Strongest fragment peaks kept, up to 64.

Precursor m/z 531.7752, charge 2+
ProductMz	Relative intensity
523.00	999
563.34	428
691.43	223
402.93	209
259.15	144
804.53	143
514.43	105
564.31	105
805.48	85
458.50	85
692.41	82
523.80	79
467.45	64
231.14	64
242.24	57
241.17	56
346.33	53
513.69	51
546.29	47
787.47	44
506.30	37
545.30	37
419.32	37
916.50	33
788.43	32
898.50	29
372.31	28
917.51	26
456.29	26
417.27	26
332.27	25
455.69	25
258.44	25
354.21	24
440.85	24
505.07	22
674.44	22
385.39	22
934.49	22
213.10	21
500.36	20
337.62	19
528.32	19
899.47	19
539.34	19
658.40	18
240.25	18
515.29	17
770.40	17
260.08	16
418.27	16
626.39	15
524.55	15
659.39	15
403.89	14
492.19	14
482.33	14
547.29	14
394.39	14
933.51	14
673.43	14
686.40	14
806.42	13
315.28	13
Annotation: 332.27 -> y3+ +GQK; 419.32 -> y4+ +S; 506.30 -> y5+ +S; 563.34 -> y6+ +G; 691.43 -> y7+ +K; 346.33 -> y7++; 804.53 -> y8+ +L; 402.93 -> y8++; 467.45 -> y9++ +E; 259.15 -> b2+ +EE; 372.31 -> b3+ +L; 500.36 -> b4+ +K; 788.43 -> b8+; 545.30 -> y6-H2O+; 546.29 -> y6-NH3+; 674.44 -> y7-NH3+; 787.47 -> y8-NH3+; 458.50 -> y9-H2O++; 241.17 -> b2-H2O+; 354.21 -> b3-H2O+; 898.50 -> b9-H2O+; 231.14 -> a2+; 523.00 -> precursor-H2O++; 547.29 -> y6-NH3+ isotope; 564.31 -> y6+ isotope; 692.41 -> y7+ isotope; 805.48 -> y8+ isotope
Proposed peptides:
1. EELKGSSGQK, 99%
PTMs: none | Calculated monoisotopic mass: 1061.5353 Da | Error: +0.5 ppm | Intensity explained: 78% | Bond coverage: 8 of 9 | Observed mass: 1061.536 Da

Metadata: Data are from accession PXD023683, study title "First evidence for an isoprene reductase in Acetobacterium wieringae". The sample: organism: enrichment culture (Acetobacterium wieringae and Comamonas sp.); material: cells; medium: H2/bicarbonate minimal medium; treatment: no isoprene; time: 10 days. The proteins had been digested by trypsin. For these measurements the instrument was Orbitrap Fusion Lumos and fragmentation was done by HCD. Fragment masses are of low resolution, good to about 0.5 m/z.